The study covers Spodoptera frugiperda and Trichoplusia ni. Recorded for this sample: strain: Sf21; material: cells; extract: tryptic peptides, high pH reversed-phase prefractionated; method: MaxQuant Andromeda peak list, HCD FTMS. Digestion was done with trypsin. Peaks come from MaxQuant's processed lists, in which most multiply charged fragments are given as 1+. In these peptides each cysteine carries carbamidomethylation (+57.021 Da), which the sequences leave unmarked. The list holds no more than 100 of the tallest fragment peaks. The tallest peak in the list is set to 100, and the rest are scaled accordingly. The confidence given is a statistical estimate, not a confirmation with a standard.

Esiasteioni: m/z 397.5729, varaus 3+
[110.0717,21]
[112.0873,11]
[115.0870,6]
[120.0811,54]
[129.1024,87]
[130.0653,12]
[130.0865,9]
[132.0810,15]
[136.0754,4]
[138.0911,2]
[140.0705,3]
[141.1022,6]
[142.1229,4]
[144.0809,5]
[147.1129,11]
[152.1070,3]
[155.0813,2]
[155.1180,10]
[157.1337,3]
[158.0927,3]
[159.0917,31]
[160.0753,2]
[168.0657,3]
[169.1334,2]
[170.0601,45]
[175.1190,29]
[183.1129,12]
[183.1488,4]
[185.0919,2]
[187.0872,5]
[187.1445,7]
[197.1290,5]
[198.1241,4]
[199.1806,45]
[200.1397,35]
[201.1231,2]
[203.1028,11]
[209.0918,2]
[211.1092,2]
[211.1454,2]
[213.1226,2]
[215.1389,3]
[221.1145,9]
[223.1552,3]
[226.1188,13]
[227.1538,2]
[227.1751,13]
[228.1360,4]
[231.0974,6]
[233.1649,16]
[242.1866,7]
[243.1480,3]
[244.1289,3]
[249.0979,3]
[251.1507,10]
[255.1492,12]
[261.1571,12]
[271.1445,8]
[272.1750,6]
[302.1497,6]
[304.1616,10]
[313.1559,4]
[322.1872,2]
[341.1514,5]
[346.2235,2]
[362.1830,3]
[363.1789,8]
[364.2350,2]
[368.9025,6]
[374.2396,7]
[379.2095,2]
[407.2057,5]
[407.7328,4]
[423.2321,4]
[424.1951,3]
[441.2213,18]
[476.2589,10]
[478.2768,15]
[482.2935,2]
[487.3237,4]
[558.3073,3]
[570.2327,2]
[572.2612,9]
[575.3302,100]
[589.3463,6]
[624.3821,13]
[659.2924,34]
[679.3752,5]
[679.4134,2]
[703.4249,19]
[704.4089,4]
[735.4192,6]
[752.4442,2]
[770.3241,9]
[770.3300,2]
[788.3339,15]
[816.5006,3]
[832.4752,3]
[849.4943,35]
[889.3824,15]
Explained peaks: 175.1190 y1, 478.2768 y4, 575.3302 y5, 703.4249 y6, 482.2935 y8++, 228.1360 b2, 158.0927 y1-NH3, 558.3073 y5-NH3, 211.1092 b2-NH3, 752.4442 b7-H2O, 200.1397 a2, 302.1497 internal-PGF, 112.0873 imm. R-NH3, 120.0811 imm. F
Candidates, best first:
1. NLFLKPGFVR (0.99)
Molecular formula: C58H91N15O12
Calculated mass: 1189.6972 Da
Precursor mass error: -0.2 ppm
Explained intensity: 27%
Backbone bonds with an ion: 5 of 9
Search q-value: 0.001
Taxon: Spodoptera frugiperda
Measured neutral mass: 1189.697 Da
Order not fixed by the main ion series: N1-L2, F3-L4, G7-V9